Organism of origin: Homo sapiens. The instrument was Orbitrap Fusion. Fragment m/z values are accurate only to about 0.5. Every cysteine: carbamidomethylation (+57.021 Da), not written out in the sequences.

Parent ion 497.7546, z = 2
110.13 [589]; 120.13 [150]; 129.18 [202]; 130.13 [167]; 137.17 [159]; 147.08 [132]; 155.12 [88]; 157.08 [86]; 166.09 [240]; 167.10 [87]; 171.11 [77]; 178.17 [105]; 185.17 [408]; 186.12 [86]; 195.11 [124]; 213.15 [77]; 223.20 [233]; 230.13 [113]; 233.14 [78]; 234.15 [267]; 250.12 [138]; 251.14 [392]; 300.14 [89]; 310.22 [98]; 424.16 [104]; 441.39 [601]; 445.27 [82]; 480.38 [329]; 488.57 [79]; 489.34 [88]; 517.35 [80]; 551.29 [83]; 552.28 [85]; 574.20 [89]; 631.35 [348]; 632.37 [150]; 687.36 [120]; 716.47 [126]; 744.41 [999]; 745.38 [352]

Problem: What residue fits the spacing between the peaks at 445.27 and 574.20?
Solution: Observed 128.93, residue mass 129.04, matched to glutamate (E).

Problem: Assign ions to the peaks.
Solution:
- y1 +R(+10), 185.17
- y3 +ME, 445.27
- y4 +E, 574.20
- y5 +L, 687.36
- y6 +G, 744.41
- y7++ +H, 441.39
- b2 +LH, 251.14
- b2-H2O, 233.14
- a2, 223.20
- precursor-H2O++, 488.57
- imm. H, 110.13
- y6 iso1, 745.38

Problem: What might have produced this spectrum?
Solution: LHGLEMER(+10)
Estimated probability: 99%

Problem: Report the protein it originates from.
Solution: Kinesin-like protein KIFC1 (KIFC1, Q9BW19), residues 290 to 297.

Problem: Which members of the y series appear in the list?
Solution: y1, y3, y4, y5, y6 and y7.